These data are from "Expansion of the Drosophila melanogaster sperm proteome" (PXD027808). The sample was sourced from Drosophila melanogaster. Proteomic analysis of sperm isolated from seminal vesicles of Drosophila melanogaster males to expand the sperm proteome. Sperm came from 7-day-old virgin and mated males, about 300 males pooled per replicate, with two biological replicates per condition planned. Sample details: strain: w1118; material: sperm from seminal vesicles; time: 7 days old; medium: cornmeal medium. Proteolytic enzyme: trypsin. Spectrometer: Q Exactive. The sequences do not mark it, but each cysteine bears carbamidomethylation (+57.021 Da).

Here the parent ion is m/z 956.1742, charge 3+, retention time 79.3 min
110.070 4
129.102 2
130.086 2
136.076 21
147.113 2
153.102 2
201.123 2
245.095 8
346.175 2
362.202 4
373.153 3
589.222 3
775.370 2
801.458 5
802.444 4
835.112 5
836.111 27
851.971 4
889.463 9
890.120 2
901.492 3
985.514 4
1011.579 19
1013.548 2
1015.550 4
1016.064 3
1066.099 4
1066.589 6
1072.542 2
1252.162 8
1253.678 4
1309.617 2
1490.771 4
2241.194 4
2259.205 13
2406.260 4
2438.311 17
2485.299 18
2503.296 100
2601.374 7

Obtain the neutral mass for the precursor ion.
The value is 2865.501 Da, the product of (m/z − 1.00728) and 3.

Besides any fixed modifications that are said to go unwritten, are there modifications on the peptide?
Yes. To be listed: oxidation on M5.

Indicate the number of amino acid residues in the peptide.
It contains 25 residues.

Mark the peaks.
{"147.113": "y1", "362.202": "y3", "801.458": "y7", "1011.579": "y9", "1490.771": "y13", "802.444": "y14²⁺", "851.971": "y15²⁺", "1015.550": "y18²⁺", "1066.099": "y19²⁺", "2259.205": "y20", "2406.260": "y21", "2503.296": "y22", "1252.162": "y22²⁺", "835.112": "y22³⁺", "889.463": "y23³⁺", "201.123": "b2", "129.102": "y1-H2O", "130.086": "y1-NH3", "2241.194": "y20-H2O", "2485.299": "y22-H2O", "346.175": "b3-H2O", "245.095": "int. PM[+15.9949]", "373.153": "int. PM[+15.9949]Q", "589.222": "int. PM[+15.9949]QTD", "110.070": "Imm-H", "136.076": "Imm-Y"}

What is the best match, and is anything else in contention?
* LSYPM[+15.9949]QTDLVVLVENHPLPTQLSQK | 99%